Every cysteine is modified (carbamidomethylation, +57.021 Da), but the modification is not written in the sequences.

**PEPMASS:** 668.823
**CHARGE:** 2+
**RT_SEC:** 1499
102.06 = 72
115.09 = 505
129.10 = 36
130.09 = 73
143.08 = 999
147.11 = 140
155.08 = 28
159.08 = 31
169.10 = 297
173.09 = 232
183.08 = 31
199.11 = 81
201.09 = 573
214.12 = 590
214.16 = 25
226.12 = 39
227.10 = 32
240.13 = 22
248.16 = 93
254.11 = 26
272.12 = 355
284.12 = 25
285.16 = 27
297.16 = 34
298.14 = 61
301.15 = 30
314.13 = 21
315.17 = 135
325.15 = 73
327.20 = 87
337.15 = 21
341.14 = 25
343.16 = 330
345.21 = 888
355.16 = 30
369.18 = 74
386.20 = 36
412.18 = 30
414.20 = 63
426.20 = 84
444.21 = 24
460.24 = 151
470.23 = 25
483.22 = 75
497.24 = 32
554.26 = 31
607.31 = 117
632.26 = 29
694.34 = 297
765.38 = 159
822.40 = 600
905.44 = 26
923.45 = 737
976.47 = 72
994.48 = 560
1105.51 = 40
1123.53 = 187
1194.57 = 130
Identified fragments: y1 at 147.11 | y2 at 248.16 | y3 at 345.21 | y4 at 460.24 | y5 at 607.31 | y6 at 694.34 | y7 at 765.38 | y8 at 822.40 | y9 at 923.45 | y10 at 994.48 | y11 at 1123.53 | y12 at 1194.57 | b2 at 143.08 | b3 at 214.12 | b4 at 343.16 | b5 at 414.20 | y1-18 at 129.10 | y1-17 at 130.09 | y3-18 at 327.20 | y9-18 at 905.44 | y10-18 at 976.47 | y11-18 at 1105.51 | b4-18 at 325.15 | b6-18 at 497.24 | b7-18 at 554.26 | a2 at 115.09 | a4 at 315.17 | a5 at 386.20 | int. AT-18 at 155.08 | int. TG at 159.08 | int. AT at 173.09 | int. AE-18 at 183.08 | int. PT at 199.11 | int. AE at 201.09 | int. AAE-18 at 254.11 | int. AAE at 272.12 | int. ATGA at 301.15 | immonium E at 102.06
Likeliest peptide: AAAEATGASFDPTK
Assignment confidence: high
Could also be: none found
Mods: none | Share of listed intensity explained: 90% | Backbone bonds with an ion: 12 of 13 | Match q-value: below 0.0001 | Measured neutral mass: 1335.631 Da

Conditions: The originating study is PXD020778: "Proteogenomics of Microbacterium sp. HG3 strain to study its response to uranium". Taxon: Microbacterium sp. Protein digestion was performed with trypsin. Spectra from Q Exactive HF.